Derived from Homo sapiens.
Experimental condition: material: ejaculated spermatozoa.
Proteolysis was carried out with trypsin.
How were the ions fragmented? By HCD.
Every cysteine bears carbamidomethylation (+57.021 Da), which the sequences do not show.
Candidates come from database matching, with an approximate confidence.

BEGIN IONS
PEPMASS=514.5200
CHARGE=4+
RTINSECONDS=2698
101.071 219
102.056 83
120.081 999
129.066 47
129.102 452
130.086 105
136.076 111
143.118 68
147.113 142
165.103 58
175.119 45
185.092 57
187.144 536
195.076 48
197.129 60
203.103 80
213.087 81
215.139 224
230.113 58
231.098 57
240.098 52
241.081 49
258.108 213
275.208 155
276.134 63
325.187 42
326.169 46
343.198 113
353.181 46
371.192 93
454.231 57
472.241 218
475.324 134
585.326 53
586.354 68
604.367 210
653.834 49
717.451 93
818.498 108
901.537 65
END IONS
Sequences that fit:
1) TLQEIFQTEM(+15.99)TIESIKK: good, 90%
Precursor error: -4.7 ppm; Matched intensity: 91%; Protein match: Tektin-3 (TEKT3, Q9BXF9); Residues: 368-384; Measured neutral mass: 2054.051 Da; Stretches of unproven order: T1-L2, F6-M10, S14-I15
Marked peaks: 101.071 (imm(Q)), 102.056 (imm(E)), 120.081 (imm(F)), 129.102 (y1-18), 130.086 (y1-17), 147.113 (y1), 187.144 (a2), 197.129 (b2-18), 203.103 (internal-TE-28), 213.087 (internal-TE-18), 215.139 (b2), 230.113 (internal-QT), 231.098 (internal-TE), 240.098 (internal-QE-18), 258.108 (internal-QE), 275.208 (y2), 276.134 (internal-FQ), 325.187 (b3-18), 326.169 (b3-17), 343.198 (b3), 353.181 (internal-LQE-18), 371.192 (internal-LQE), 454.231 (b4-18), 472.241 (b4), 475.324 (y4), 585.326 (b5), 586.354 (y5-18), 604.367 (y5), 653.834 (y11-17^2+), 717.451 (y6), 818.498 (y7), 901.537 (y8-64)